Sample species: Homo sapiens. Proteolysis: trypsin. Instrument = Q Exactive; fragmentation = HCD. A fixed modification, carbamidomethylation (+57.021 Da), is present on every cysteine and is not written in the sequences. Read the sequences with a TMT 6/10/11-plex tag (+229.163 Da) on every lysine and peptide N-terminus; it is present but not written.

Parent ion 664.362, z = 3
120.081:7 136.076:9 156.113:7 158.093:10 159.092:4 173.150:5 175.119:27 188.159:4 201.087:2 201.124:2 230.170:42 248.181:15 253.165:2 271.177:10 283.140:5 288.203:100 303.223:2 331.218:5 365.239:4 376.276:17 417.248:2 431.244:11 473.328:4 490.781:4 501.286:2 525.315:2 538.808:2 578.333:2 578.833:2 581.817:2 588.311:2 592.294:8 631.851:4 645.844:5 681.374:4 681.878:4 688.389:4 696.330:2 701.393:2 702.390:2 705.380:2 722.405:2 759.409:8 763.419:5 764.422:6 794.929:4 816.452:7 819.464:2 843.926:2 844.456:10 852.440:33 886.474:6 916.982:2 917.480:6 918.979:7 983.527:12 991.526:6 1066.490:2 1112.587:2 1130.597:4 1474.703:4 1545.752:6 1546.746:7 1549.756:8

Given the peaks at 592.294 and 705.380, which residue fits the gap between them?
Delta = 113.086; match: leucine or isoleucine (L/I) (residue mass 113.084).

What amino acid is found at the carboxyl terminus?
Arginine [R].

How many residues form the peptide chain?
Length: 15 residues.

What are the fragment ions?
175.119 [y1] | 288.203 [y2] | 588.311 [y5] | 701.393 [y6] | 886.474 [y8] | 983.527 [y9] | 1130.597 [y10] | 331.218 [b1] | 592.294 [b3] | 705.380 [b4] | 431.244 [b5(2+)] | 581.817 [b8(2+)] | 645.844 [b9(2+)] | 702.390 [b10(2+)] | 759.409 [b11(2+)] | 794.929 [b12(2+)] | 852.440 [b13(2+)] | 158.093 [y1-17] | 271.177 [y2-17] | 1112.587 [y10-18] | 844.456 [b5-17] | 991.526 [b6-17] | 843.926 [b13-17(2+)] | 303.223 [a1] | 283.140 [int PGQ] | 120.081 [F immonium] | 230.170 [cleaved tag]

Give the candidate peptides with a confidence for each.
TTCLRFPGQLNADLR 0.99

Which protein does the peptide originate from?
Tubulin beta-4A chain (TUBB4A, P04350), residues 237 to 251; number of other genes with the same peptide: 6.

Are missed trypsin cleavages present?
The enzyme failed to cut after R5, giving a count of 1.